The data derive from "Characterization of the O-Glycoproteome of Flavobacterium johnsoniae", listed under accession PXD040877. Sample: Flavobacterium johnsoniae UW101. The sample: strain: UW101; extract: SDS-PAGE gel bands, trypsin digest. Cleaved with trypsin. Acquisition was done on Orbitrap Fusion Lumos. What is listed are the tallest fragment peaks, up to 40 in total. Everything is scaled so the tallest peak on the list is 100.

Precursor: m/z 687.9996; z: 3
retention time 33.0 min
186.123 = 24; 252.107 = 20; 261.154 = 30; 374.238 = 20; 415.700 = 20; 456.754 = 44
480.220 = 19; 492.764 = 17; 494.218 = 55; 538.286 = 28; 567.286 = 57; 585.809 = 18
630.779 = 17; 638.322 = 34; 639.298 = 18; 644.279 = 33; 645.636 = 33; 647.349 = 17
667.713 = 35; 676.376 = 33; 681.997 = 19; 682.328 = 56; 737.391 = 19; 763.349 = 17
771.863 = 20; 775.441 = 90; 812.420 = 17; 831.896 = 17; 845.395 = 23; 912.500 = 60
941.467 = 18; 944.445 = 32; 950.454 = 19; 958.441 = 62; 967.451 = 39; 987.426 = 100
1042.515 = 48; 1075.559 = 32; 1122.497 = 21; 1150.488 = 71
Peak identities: 676.376 [y5], 775.441 [y6], 912.500 [y7], 456.754 [y7^2], 1075.559 [y8], 538.286 [y8^2], 987.426 [b7], 494.218 [b7^2], 1150.488 [b8], 644.279 [b9^2], 771.863 [b11^2], 845.395 [b12^2], 958.441 [b14^2], 763.349 [b11-17^2], 1122.497 [a8], 681.997 [precursor-18^3], 682.328 [precursor-17^3]
Match: [Delta:H(2)C(2)]-HFRDEFEYHVRFPEK (confidence 0.30)
Observed mass: 2060.977 Da